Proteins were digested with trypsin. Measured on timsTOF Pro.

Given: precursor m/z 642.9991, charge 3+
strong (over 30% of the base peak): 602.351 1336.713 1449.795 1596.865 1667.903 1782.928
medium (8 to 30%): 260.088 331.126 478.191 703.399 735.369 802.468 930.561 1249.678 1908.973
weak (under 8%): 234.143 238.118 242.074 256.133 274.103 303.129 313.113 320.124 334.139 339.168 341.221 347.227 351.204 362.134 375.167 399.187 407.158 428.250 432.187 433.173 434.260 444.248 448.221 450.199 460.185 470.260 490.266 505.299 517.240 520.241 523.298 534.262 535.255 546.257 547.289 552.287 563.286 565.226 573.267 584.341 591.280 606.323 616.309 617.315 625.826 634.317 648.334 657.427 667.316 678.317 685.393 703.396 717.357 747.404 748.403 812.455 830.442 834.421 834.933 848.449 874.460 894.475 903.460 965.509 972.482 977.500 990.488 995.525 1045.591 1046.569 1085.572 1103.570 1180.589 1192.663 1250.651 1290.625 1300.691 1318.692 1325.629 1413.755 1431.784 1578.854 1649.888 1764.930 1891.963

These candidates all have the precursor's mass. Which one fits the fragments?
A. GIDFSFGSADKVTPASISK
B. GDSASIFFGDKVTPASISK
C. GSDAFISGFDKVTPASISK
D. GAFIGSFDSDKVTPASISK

(C)
The b and y ion matches total 13 for A, 17 for B, 22 for C and 11 for D.

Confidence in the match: 99%
Peak identities: 234.143 = y2, 347.227 = y3, 434.260 = y4, 505.299 = y5, 602.351 = y6, 703.399 = y7, 802.468 = y8, 930.561 = y9, 1045.591 = y10, 523.298 = y10++, 1192.663 = y11, 1249.678 = y12, 1336.713 = y13, 1449.795 = y14, 1596.865 = y15, 1667.903 = y16, 1782.928 = y17, 260.088 = b3, 331.126 = b4, 478.191 = b5, 591.280 = b6, 1325.629 = b13, 584.341 = y6-H2O, 685.393 = y7-H2O, 1318.692 = y13-H2O, 1431.784 = y14-H2O, 1578.854 = y15-H2O, 1649.888 = y16-H2O, 1764.930 = y17-H2O, 242.074 = b3-H2O, 313.113 = b4-H2O, 460.185 = b5-H2O, 573.267 = b6-H2O, 303.129 = a4, 450.199 = a5, 563.286 = a6, 274.103 = int SDA, 320.124 = int GFD, 334.139 = int DAF, 407.158 = int SGFD, 444.248 = int DKVT, 448.221 = int GFDK, 490.266 = int FDKV